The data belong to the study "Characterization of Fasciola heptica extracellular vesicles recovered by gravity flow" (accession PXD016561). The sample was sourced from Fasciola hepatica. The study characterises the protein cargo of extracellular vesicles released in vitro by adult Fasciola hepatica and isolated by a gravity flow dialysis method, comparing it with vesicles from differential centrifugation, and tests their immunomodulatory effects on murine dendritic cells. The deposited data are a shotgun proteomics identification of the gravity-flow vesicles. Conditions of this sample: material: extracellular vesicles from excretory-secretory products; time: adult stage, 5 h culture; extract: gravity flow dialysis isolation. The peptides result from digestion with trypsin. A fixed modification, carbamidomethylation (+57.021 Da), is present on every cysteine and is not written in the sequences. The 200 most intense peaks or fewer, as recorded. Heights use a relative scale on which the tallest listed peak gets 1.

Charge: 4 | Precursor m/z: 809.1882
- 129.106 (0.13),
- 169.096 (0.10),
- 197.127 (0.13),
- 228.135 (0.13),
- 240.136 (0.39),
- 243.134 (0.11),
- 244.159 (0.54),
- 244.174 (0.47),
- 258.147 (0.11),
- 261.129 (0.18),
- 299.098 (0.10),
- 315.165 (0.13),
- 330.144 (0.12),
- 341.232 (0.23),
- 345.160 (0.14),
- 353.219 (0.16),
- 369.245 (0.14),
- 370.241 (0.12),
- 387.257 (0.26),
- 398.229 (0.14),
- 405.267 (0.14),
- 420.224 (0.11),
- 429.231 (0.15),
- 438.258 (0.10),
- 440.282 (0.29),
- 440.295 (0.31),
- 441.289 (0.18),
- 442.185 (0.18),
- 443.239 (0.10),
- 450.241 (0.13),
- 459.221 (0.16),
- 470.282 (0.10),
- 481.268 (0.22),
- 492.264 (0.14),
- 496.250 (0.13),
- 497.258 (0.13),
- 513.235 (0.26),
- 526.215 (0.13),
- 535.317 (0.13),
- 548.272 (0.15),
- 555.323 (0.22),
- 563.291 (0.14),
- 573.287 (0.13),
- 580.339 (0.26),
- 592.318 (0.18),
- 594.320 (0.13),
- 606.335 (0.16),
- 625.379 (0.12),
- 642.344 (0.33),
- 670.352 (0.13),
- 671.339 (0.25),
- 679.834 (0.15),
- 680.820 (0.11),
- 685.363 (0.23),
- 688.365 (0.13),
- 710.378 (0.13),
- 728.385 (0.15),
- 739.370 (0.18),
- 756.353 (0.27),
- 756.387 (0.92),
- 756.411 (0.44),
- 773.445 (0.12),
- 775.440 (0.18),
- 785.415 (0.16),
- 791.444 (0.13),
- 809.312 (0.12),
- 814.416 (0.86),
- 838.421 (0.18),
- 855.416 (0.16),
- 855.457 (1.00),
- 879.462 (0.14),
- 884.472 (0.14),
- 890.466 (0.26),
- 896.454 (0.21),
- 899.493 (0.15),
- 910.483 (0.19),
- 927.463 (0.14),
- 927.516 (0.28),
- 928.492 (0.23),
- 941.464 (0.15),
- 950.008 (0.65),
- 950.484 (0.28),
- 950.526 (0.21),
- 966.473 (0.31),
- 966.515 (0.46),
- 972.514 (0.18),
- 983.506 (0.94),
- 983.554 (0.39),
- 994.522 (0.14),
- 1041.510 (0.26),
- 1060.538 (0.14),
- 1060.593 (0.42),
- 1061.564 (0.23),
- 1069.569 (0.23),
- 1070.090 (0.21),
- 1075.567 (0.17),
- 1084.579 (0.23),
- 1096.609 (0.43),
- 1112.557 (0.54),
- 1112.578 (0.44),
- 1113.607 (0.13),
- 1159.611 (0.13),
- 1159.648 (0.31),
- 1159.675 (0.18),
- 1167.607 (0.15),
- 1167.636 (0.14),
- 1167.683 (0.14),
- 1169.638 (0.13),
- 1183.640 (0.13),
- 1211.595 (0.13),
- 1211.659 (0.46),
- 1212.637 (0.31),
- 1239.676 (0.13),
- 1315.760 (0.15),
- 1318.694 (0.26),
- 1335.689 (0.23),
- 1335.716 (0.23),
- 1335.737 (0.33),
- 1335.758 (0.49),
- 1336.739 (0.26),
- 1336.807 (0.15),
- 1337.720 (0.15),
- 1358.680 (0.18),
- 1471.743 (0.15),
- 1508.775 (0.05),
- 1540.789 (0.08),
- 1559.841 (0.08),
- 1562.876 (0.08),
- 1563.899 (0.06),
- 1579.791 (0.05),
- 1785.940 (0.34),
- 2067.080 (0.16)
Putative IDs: {"LREATNELNAVM[Oxidation]LSLNLPAAIQVNSDPVPK": "99%"}
Mass error: +3.4 ppm; Protein's organism: Fasciola hepatica; Measured neutral mass: 3232.724 Da; Residues whose order the peaks leave open: L1-N6, L8-A10, S14-L15, P18-A19, P27-K30
Annotated peaks: 169.096: int(PA), 197.127: int(PV), 228.135: int(LN), 240.136: int(PAA), 243.134: int(EL), 261.129: int(M[Oxidation]L), 315.165: int(SLN), 353.219: int(LPAA), 440.282: y4, 441.289: y4 isotope, 492.264: y9^2, 548.272: b10-17^2, 555.323: y5, 606.335: b11^2, 642.344: y6, 671.339: b12-17^2, 679.834: b12^2, 685.363: b6, 739.370: y7-17, 756.387: y7, 814.416: b7, 838.421: y8-17, 855.457: y8, 884.472: b16-18^2, 950.008: b17^2, 966.473: y9-17, 983.506: y9, 1061.564: y20^2, 1069.569: b20^2, 1084.579: a10, 1096.609: y10, 1112.578: b10, 1167.636: y11, 1183.640: a11, 1211.659: b11, 1239.676: b23^2, 1318.694: y13-17, 1335.737: y13, 1336.739: y13 isotope, 1358.680: b12, 1471.743: b13, 1540.789: b14-18, 1562.876: y15, 1785.940: b16, 2067.080: b19